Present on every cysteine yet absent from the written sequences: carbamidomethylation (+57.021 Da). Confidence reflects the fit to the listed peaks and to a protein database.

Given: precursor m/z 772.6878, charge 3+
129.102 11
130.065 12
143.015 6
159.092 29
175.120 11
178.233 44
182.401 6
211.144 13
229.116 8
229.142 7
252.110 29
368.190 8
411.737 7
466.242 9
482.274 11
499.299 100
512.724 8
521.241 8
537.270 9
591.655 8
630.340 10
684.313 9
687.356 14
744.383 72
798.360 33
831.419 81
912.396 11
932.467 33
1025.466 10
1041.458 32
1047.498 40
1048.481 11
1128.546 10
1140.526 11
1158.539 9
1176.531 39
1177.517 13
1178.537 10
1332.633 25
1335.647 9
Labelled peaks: y1 = 175.120; y4 = 499.299; y5 = 630.340; y6 = 687.356; y7 = 744.383; y8 = 831.419; y9 = 932.467; y10 = 1047.498; y11 = 1176.531; y13 = 1332.633; b2 = 252.110; b4 = 466.242; b6 = 684.313; b7 = 798.360; b9 = 1041.458; b9^2 = 521.241; b10 = 1140.526; y4-NH3 = 482.274; y11-H2O = 1158.539; b9-NH3^2 = 512.724; internal PL = 211.144; immonium W = 159.092
Ranking:
1. NHLTAM[Oxidation]NWGVEDTSGGMPLNR, probability 0.99
Mods: oxidation on M6
Chemical formula: C96H150N30O33S2
Mass error: -0.3 ppm
Cleavages seen: 15 of 20
Protein: Galectin (LOC113507075, A0A7E5WXZ8)
Position in protein: 71-91
Species: Trichoplusia ni
Precursor neutral mass: 2315.042 Da
Residues the ladder does not order: N1-H2, L3-T4, A5-M6, P18-N20

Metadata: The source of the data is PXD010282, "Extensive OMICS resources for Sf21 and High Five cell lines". The study covers Spodoptera frugiperda and Trichoplusia ni. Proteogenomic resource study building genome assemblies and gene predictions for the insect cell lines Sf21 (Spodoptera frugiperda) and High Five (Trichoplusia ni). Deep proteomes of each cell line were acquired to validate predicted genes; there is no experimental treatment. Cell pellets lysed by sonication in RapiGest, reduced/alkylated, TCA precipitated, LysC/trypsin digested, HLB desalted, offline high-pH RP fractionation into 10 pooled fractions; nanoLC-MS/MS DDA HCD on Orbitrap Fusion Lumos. Experimental condition: strain: High Five; material: cells; extract: tryptic peptides, high pH reversed-phase prefractionated; method: MaxQuant Andromeda peak list, HCD FTMS. The peptides result from digestion with trypsin. The peak lists were processed by MaxQuant, which moves fragments of known charge to their 1+ m/z.